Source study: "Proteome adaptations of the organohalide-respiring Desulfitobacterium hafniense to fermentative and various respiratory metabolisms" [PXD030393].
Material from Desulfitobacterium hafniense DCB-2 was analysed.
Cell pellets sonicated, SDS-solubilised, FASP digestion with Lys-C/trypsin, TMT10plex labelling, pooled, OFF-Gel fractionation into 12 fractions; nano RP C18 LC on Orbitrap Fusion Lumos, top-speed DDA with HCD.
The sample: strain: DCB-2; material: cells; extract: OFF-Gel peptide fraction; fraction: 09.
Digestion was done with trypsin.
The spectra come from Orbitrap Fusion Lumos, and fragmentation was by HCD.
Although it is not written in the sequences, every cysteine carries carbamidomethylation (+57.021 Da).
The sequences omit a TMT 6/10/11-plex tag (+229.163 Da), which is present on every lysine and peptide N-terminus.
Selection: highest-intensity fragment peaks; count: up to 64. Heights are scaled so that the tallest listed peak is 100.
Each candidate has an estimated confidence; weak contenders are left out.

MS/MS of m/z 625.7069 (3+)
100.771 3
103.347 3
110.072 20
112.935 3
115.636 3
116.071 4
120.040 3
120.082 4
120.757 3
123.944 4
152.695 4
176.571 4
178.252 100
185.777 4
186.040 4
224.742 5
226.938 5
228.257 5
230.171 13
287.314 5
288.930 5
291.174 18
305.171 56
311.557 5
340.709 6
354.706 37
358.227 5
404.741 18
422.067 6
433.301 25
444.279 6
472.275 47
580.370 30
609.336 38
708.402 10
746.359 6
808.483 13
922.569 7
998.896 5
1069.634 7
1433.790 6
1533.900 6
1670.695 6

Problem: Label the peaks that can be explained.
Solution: 110.07 is imm H | 120.08 is imm F | 230.17 is whole tag | 305.17 is b4^2 | 354.71 is b5^2 | 404.74 is y5^2 | 433.30 is y2 | 444.28 is a3 | 472.28 is b3 | 580.37 is y3 | 609.34 is b4 | 708.40 is b5 | 808.48 is y5

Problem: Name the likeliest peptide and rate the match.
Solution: NGAHVVFLDIFGK - almost certain

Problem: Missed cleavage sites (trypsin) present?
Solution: Missed sites: 0.

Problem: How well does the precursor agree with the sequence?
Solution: The m/z should be 625.7013 in theory, so the error is +9.0 ppm.